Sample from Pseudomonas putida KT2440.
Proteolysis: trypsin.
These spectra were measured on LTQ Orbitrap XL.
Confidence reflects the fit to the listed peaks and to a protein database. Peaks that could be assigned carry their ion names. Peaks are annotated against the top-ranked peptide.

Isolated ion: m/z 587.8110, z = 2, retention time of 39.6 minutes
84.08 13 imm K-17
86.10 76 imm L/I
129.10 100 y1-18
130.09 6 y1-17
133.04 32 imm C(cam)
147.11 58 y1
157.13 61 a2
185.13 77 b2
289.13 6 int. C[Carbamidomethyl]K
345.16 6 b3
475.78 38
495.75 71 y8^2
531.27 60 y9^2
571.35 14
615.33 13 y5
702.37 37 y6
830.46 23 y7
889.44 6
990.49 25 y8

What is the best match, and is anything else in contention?
IAC[Carbamidomethyl]KSPEIEK (near certain)

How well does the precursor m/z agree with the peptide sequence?
The expected m/z is 587.8105, making the error +0.9 ppm.